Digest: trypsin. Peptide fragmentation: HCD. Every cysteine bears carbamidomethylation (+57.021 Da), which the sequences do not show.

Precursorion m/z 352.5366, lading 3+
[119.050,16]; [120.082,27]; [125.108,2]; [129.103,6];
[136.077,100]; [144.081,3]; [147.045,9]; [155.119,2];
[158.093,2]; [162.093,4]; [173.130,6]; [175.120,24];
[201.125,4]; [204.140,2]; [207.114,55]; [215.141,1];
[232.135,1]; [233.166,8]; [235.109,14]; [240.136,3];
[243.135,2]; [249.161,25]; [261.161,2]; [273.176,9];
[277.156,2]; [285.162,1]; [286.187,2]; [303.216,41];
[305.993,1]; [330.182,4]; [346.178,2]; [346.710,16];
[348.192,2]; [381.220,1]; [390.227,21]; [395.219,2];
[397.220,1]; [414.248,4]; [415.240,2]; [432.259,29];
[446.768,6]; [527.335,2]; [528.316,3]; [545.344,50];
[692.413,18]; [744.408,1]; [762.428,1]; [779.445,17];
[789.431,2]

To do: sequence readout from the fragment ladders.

For precursor m/z 352.5366 and charge 3+: neutral mass 1054.588 Da.

In the y series, reading runs from the C-terminus and begins at water plus a proton (19.018):
y1 175.120: +156.102 = R
y2 303.216: +128.096 = K
y3 432.259: +129.043 = E
y4 545.344: +113.085 = L/I
y5 692.413: +147.069 = F
y6 779.445: +87.032 = S
Intact peptide (MH+) less the final y ion: 276.15 = a mass that would fit L/I + Y

These steps get as far as (276.15 Da)SFLEKR, leaving the gaps open. I and L are not distinguished.

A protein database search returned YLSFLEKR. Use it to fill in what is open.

YL accounts for the 276.15 gap (calc. 276.147).
The peptide's calculated mass is 1054.581 Da.

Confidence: 99%
Fragment assignments: immonium F (120.082) | immonium Y (136.077) | y1-NH3 (158.093) | internal LS-CO (173.130) | y1 (175.120) | internal LS (201.125) | internal SF-CO (207.114) | internal LE-CO (215.141) | internal FL-CO (233.166) | internal SF (235.109) | internal LE (243.135) | a2 (249.161) | internal FL (261.161) | y4++ (273.176) | b2 (277.156) | y2-NH3 (286.187) | y2 (303.216) | internal LSF-H2O (330.182) | b3-H2O (346.178) | y5++ (346.710) | internal LSF (348.192) | y6-H2O++ (381.220) | y6++ (390.227) | y3-H2O (414.248) | y3 (432.259) | y7++ (446.768) | y4-H2O (527.335) | y4-NH3 (528.316) | y4 (545.344) | y5 (692.413) | y6 (779.445)